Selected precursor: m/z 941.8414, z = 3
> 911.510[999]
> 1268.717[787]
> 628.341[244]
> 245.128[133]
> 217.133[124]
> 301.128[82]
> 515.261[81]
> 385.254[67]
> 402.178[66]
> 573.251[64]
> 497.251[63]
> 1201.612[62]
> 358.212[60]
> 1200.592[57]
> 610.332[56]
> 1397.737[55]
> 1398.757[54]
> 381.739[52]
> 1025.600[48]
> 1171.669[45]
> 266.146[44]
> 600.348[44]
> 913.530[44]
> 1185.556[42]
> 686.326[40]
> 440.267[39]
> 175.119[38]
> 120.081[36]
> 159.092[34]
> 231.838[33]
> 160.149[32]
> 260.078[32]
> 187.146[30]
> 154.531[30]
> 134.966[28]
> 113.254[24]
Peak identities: imm. F 120.081 | y1+ 175.119 | int. PF-CO 217.133 | int. PF 245.128 | b2+ 301.128 | int. PFL 358.212 | y3+ 385.254 | b3+ 402.178 | b4-H2O+ 497.251 | b4+ 515.261 | int. PTTGSE 573.251 | a5+ 600.348 | b5-H2O+ 610.332 | b5+ 628.341 | y8+ 911.510 | y10+ 1171.669 | b11+ 1200.592 | y11+ 1268.717 | y12+ 1397.737
Matches:
1) YHTLIPTTGSEILEPFLPAVQMPIR [high]
Modifications: none | Chemical formula: C131H207N31O36S | Monoisotopic mass: 2822.5041 Da | Explained intensity: 82% | Bond coverage: 11 of 24 | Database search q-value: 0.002 | Order taken from the database: Y1-H2, P6-E11, F16-L17, P18-M22, P23-I24

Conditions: Conditions of this sample: material: cells. The protease here was trypsin. Instrument used: Orbitrap Fusion Lumos.